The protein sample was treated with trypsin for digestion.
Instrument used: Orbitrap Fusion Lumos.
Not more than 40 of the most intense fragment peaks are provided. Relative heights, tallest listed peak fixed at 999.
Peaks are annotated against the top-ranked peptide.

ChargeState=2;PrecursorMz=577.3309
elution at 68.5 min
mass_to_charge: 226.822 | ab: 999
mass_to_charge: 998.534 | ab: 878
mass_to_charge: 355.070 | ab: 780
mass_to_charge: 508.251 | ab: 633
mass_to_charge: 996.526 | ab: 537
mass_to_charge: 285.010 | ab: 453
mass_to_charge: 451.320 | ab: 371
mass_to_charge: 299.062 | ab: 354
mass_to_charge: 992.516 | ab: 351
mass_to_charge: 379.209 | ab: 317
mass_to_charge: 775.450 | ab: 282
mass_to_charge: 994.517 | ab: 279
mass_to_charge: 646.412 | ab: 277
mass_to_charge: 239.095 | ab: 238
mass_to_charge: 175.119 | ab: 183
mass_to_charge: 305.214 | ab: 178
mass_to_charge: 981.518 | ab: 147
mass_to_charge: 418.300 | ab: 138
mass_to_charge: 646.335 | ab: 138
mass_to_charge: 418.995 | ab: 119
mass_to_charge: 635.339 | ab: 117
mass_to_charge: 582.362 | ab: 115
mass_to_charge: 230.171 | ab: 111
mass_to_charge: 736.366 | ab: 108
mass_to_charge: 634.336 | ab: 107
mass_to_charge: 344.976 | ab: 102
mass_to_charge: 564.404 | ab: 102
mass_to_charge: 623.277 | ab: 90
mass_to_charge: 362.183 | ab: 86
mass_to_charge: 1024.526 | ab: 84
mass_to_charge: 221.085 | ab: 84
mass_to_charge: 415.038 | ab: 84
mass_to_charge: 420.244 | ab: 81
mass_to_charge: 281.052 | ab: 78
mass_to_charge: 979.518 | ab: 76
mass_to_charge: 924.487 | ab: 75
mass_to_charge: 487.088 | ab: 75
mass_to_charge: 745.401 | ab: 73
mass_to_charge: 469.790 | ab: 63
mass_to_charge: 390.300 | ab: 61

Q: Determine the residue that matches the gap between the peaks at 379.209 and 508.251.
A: A gap of 129.042 fits glutamate (E), residue mass 129.043.

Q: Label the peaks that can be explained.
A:
y_1 175.119
tag ion 305.214
y_3-17 362.183
y_3 379.209
a_1 390.300
b_1 418.300
y_4 508.251
y_5 623.277
b_3 646.412
y_6 736.366
b_4 775.450

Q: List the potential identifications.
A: (+304.21)-LIDEFGR
Certainty: firm
Other contenders: none found

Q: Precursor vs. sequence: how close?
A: From the calculated m/z, 577.3305, an error of +0.8 ppm follows.

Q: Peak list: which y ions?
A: y1, y3, y4, y5 and y6.

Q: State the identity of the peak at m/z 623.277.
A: Ion y_5 is the peak at m/z 623.277: the last 5 residues (DEFGR), charge 1+.